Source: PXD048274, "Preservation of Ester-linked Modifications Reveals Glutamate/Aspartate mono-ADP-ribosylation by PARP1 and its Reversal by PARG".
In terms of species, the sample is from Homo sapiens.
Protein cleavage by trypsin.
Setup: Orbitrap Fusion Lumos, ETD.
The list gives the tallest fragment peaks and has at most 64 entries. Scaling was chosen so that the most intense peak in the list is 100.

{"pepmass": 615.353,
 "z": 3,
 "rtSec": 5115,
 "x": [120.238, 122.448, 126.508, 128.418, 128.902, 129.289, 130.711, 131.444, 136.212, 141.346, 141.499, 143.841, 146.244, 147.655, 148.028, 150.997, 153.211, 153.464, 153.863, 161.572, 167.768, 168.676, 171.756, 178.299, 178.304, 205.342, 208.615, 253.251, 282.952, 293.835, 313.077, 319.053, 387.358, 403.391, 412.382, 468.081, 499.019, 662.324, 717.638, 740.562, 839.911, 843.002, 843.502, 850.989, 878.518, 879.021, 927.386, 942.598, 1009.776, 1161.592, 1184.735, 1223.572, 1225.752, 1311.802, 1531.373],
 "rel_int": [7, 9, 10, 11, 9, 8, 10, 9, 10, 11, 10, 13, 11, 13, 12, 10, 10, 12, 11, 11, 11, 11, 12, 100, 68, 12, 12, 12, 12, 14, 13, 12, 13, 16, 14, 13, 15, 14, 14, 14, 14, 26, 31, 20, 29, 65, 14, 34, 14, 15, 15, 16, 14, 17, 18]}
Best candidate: QSILILKEQIQKSTGAS 0.90
Molecular formula: C80H142N22O27 | Calculated monoisotopic mass: 1843.0415 Da | Matched intensity: 16% | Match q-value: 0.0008 | Protein: Cleavage stimulation factor subunit 2 tau variant (CSTF2T, Q9H0L4) | Taxon: Homo sapiens
Annotated peaks:
mz,ion
942.60,c8
843.50,c15^2 13C
878.52,c16^2
843.00,c15^2
1311.80,c11
662.32,z7